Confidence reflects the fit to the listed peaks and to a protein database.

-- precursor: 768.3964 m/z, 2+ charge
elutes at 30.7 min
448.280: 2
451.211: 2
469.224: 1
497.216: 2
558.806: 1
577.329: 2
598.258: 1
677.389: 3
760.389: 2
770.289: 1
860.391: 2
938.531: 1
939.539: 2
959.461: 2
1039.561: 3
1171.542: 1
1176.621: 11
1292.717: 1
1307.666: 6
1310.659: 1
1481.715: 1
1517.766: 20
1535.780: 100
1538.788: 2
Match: EVMHTYVVETLSK
Match probability: 0.99
Formula: C68H110N16O22S | Calculated monoisotopic mass: 1534.7701 Da | Precursor error: +5.3 ppm | Explained intensity: 79% | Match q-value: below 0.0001
Interpreted peaks: 448.280: y4 | 469.224: a4 | 497.216: b4 | 577.329: y5 | 598.258: b5 | 860.391: b7 | 938.531: y8 | 959.461: b8 | 1039.561: y9 | 1171.542: b10-H2O | 1176.621: y10 | 1307.666: y11 | 1535.780: precursor

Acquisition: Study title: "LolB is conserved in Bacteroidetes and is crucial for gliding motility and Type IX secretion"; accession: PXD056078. Sample origin: Flavobacterium johnsoniae. Enzyme: trypsin. The measurements were made on timsTOF Pro.